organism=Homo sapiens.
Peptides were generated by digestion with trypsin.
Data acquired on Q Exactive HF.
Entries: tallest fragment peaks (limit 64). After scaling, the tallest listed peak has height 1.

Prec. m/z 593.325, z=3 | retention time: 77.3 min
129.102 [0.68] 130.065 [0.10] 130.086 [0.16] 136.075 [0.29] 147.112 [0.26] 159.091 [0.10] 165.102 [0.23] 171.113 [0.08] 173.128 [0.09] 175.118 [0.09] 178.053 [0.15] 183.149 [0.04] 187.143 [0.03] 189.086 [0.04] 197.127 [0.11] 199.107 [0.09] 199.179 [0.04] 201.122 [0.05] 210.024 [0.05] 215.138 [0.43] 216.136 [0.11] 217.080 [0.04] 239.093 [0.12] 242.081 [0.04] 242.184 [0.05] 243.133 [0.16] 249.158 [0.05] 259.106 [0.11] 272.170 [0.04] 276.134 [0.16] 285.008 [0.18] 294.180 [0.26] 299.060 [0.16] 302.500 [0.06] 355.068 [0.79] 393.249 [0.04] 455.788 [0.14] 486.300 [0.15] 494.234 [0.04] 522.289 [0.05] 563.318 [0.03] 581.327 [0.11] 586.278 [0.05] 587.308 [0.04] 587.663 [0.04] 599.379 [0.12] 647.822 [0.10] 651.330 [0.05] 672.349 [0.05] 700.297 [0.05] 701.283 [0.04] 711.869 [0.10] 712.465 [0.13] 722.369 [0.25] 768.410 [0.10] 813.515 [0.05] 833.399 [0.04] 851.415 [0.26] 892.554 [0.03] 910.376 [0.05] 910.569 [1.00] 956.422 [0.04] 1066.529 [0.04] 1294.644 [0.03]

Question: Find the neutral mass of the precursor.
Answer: In daltons, 1776.953, from (m/z − 1.00728) × 3.

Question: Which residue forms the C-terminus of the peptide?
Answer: K, that is, lysine.

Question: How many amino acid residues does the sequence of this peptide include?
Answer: The peptide has 15 residues.

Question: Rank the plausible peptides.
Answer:
#1 ELLKDLSKEAQ(+0.98)EVFK	0.99

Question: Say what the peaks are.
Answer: 129.102 y1-H2O, 130.086 y1-NH3, 147.112 y1, 197.127 y3^2, 215.138 a2, 243.133 b2, 294.180 y2, 393.249 y3, 522.289 y4, 581.327 b5-H2O, 587.308 precursor-H2O^3, 647.822 y11^2, 651.330 y5, 711.869 y12^2, 722.369 y6, 768.410 y13^2, 833.399 y7-H2O, 851.415 y7, 1066.529 y9, 1294.644 y11

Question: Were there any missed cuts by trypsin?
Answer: The peptide has 2, after K4 and K8.

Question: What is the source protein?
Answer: Apolipoprotein B-100 (APOB, P04114), residues 4271 to 4285.